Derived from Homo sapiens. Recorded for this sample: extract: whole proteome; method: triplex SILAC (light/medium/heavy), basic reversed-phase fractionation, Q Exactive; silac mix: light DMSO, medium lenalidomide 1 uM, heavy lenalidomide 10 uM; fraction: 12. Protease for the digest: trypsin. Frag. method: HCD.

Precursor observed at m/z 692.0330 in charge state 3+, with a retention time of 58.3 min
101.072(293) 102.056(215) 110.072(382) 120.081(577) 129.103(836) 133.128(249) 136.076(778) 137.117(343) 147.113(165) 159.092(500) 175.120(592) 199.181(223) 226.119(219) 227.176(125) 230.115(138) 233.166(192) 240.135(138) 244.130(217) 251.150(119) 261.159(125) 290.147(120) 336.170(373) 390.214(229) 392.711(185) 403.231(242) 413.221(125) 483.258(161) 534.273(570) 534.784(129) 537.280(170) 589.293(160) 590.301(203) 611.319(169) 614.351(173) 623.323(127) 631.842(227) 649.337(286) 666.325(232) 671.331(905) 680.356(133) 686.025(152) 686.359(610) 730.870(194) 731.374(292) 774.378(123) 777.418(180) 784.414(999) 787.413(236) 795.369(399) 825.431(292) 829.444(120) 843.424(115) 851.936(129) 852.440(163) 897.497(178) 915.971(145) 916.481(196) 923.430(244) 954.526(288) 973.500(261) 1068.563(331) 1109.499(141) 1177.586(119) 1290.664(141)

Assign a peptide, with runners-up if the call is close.
KDKELYTQNGILHMLDR 0.99

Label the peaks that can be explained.
784.414 -> y6, 671.331 -> y5, 136.076 -> imm(Y), 686.359 -> parent-NH3 3+, 175.120 -> y1, 534.273 -> y4, 110.072 -> imm(H), 336.170 -> y5 2+, 1068.563 -> y9, 101.072 -> imm(Q), 731.374 -> y12 2+ iso1, 954.526 -> y8, 649.337 -> y11 2+, 973.500 -> y16 2+, 403.231 -> y3, 787.413 -> y13 2+, 199.181 -> int IL-CO, 226.119 -> b2-H2O, 244.130 -> b2, 102.056 -> imm(E), 590.301 -> y10-NH3 2+, 730.870 -> y12 2+, 392.711 -> y6 2+, 777.418 -> b6, 897.497 -> y7, 614.351 -> b5, 852.440 -> y14 2+ iso1, 483.258 -> b4-H2O, 589.293 -> b10 2+, 686.025 -> parent-H2O 3+, 915.971 -> y15 2+, 1290.664 -> b11, 230.115 -> int TQ, 534.784 -> y9 2+, 851.936 -> y14 2+, 227.176 -> int IL, 290.147 -> y2, 251.150 -> int LH, 1177.586 -> b10, 843.424 -> y14-NH3 2+

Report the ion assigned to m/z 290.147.
m/z 290.147 is labelled y2, which refers to the last 2 residues (DR), charge 1+.